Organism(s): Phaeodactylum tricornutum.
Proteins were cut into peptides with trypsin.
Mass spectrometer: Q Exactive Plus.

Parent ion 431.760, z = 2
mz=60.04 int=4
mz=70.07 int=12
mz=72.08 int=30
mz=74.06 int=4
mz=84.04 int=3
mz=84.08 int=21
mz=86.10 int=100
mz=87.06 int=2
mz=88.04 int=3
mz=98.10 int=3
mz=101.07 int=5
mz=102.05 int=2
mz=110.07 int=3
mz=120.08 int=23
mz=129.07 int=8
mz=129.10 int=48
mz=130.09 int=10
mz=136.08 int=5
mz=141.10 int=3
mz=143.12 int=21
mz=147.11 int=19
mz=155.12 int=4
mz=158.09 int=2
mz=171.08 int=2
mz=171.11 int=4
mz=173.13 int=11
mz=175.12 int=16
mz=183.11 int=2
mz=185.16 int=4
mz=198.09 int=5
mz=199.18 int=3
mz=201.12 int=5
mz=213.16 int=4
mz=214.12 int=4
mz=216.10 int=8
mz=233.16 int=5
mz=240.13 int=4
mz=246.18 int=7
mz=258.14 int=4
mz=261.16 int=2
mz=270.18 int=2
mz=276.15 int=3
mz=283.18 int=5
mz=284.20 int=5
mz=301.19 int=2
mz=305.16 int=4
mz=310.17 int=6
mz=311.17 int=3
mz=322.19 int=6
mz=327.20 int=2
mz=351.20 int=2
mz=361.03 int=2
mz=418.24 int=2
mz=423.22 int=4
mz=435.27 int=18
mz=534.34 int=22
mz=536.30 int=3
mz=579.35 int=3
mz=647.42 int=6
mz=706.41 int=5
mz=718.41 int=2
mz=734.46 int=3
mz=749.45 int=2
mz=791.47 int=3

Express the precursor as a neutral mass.
In daltons, 861.505, from (m/z − 1.00728) × 2.

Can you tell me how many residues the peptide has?
8 amino acid residues.

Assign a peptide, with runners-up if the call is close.
AGSLVLFR (high)

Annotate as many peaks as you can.
imm S 60.04 | imm V 72.08 | imm L/I 86.10 | a2 101.07 | imm F 120.08 | b2 129.07 | y1-NH3 158.09 | int(SL-CO) 173.13 | y1 175.12 | int(SL-H2O) 183.11 | int(LV-CO) 185.16 | b3-H2O 198.09 | int(SL) 201.12 | int(LV) 213.16 | b3 216.10 | int(LF-CO) 233.16 | int(GSL-H2O) 240.13 | int(GSL) 258.14 | int(LF) 261.16 | y2-NH3 305.16 | b4-H2O 311.17 | y2 322.19 | y3-NH3 418.24 | y3 435.27 | y4 534.34 | y5 647.42 | y6 734.46 | y7 791.47